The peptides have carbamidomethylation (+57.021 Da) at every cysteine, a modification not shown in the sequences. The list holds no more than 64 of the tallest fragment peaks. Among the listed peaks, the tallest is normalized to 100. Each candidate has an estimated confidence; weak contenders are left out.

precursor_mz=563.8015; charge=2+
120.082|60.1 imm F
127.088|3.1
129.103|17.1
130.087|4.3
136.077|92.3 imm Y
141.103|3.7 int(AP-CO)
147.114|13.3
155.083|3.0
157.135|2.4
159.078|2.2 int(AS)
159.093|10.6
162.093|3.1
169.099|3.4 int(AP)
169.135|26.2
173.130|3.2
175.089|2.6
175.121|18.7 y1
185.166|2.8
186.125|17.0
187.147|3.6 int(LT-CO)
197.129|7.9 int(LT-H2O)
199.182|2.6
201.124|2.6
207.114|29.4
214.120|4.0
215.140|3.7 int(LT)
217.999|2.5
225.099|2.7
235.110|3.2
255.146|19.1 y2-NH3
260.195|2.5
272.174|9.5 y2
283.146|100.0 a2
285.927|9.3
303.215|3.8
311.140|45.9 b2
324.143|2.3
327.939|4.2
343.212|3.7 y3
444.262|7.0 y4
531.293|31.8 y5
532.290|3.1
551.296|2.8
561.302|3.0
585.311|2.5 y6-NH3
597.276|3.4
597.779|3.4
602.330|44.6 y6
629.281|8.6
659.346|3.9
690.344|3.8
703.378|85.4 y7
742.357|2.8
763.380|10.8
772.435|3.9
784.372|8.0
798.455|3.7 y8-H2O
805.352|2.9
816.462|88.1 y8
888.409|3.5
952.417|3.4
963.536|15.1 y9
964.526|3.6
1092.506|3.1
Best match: YFLTASTAPR - 99%
Modified residues: none
Elemental formula: C52H79N13O15
Monoisotopic mass: 1125.5819 Da
Error: +5.8 ppm
Cleavages seen: 9 of 9
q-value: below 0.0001
Neutral mass: 1125.588 Da
Residues whose order the peaks leave open: none

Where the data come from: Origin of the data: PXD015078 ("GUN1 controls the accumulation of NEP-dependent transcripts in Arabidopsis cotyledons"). The biological material was derived from Arabidopsis thaliana. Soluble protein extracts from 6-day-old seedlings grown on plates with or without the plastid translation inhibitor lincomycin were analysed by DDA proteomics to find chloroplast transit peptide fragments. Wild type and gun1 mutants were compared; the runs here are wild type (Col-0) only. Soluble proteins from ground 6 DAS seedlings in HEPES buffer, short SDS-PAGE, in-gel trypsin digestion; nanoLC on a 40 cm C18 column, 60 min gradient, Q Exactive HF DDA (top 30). Experimental condition: strain: Col-0; genotype: wild type; material: seedlings (cotyledons); treatment: lincomycin; time: 6 days after sowing; extract: soluble protein fraction. Digest: trypsin.